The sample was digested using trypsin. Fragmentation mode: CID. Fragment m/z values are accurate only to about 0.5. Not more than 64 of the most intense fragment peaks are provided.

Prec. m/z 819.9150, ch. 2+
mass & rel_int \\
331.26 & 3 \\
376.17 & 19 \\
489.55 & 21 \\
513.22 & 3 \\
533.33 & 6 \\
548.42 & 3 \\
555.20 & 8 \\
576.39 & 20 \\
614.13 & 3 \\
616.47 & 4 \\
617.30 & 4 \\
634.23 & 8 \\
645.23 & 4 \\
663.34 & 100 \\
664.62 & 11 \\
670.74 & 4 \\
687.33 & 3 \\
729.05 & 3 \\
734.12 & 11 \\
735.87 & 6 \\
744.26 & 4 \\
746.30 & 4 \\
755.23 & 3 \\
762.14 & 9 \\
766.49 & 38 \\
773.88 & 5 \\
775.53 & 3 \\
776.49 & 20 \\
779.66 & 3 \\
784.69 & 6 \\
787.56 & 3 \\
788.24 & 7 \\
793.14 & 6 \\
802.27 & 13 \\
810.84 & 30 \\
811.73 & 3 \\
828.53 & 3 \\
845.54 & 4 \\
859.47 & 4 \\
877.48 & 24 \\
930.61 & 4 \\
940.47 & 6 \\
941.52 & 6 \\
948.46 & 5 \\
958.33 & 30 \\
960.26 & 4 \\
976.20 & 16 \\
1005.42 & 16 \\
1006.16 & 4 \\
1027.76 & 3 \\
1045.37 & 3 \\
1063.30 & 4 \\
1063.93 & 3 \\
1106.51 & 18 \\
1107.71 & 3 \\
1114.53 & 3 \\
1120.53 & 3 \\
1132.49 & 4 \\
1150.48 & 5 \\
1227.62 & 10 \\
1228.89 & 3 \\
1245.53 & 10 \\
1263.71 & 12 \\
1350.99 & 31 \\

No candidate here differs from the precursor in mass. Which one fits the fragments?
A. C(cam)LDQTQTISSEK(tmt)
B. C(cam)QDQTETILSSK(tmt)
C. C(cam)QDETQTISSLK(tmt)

C

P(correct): 99%
Assignments: 376.17: y1; 489.55: y2; 576.39: y3; 617.30: b5-NH3; 634.23: b5; 663.34: y4; 734.12: a6; 744.26: b6-H2O; 762.14: b6; 776.49: y5; 810.84: p-H2O²⁺; 859.47: y6-H2O; 877.48: y6; 958.33: b8-H2O; 976.20: b8; 1005.42: y7; 1045.37: b9-H2O; 1063.30: b9; 1106.51: y8; 1132.49: b10-H2O; 1150.48: b10; 1245.53: b11-H2O; 1263.71: b11; 1350.99: y10